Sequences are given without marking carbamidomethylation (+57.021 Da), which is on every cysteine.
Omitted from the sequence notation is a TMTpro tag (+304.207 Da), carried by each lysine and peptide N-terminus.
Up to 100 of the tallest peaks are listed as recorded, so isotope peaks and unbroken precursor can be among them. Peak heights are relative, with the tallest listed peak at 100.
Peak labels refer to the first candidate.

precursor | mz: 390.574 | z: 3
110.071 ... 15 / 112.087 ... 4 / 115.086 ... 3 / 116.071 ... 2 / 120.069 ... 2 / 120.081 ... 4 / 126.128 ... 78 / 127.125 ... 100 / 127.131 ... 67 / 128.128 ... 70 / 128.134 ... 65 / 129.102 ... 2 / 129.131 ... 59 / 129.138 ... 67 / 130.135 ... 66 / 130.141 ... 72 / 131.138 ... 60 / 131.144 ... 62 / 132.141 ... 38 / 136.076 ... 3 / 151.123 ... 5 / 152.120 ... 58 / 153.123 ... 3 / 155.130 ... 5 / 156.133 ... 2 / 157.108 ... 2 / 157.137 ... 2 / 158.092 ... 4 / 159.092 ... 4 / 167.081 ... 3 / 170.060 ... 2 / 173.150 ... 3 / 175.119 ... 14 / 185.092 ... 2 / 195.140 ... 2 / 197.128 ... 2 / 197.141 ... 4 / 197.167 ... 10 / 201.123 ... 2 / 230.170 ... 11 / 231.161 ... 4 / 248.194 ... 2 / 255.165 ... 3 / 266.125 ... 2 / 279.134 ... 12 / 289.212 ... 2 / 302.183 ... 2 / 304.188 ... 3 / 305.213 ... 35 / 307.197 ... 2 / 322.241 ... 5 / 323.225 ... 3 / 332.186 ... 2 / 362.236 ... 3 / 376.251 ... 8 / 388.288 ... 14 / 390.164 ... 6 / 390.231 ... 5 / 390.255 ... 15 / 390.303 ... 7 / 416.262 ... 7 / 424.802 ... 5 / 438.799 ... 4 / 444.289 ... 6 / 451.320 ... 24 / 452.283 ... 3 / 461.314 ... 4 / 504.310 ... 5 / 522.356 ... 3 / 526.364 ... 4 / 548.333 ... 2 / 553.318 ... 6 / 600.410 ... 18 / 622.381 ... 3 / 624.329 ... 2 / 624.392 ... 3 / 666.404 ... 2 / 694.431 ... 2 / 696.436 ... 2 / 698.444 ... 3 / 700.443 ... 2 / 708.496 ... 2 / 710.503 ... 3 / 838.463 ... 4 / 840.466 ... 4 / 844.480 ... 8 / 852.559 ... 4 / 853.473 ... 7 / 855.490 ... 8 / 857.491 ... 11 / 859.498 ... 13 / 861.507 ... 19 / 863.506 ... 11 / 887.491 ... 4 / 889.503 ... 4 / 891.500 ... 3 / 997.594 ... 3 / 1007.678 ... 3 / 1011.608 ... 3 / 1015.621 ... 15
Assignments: 110.071 [imm(H)], 112.087 [imm(R-NH3)], 126.128 [reporter], 127.125 [reporter], 127.131 [reporter], 128.128 [reporter], 128.134 [reporter], 129.131 [reporter], 129.138 [reporter], 130.135 [reporter], 130.141 [reporter], 131.138 [reporter], 131.144 [reporter], 132.141 [reporter], 157.108 [y1-H2O], 158.092 [y1-NH3], 175.119 [y1], 305.213 [tag ion], 376.251 [b1], 416.262 [y3], 504.310 [b2], 553.318 [y4], 666.404 [y5]
ID: AQLHQLR
Reliability: 90%
Alternatives: nothing close
Elemental formula: C45[13C]7H89N15[15N]2O13 | Monoisotopic mass: 1168.7001 Da | Bond coverage: 5 of 6 | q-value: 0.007 | Source protein: V-type proton ATPase subunit a (Tcirg1, Q91W06) | Taxon: Mus musculus | Measured neutral mass: 1168.700 Da

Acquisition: organism=Mus musculus. Sample conditions: material: chondrocytes; extract: total protein (unenriched); fraction: 04. Cleaved with trypsin. Acquisition was done on Orbitrap Fusion Lumos.